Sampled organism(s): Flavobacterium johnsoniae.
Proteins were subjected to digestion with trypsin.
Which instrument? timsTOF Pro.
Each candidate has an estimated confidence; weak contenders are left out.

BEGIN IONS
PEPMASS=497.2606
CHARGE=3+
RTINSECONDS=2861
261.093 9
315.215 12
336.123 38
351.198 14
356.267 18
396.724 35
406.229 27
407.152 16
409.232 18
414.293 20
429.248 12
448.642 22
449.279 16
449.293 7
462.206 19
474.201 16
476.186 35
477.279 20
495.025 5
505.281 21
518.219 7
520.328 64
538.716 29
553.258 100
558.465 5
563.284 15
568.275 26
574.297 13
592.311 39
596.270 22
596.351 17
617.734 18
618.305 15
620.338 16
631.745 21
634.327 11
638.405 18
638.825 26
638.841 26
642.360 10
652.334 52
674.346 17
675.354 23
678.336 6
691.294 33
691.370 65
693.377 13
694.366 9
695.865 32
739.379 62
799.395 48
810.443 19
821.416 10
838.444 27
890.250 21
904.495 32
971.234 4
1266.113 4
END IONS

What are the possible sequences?
  KKGYDVFVSDFGK [0.99]

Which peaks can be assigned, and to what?
351.198 is y3; 407.152 is SDFG internal; 477.279 is b4; 553.258 is y5; 574.297 is b5-H2O; 592.311 is b5; 634.327 is y6-H2O; 652.334 is y6; 674.346 is b6-NH3; 691.370 is b6; 799.395 is y7; 810.443 is a7; 821.416 is b7-NH3; 838.444 is b7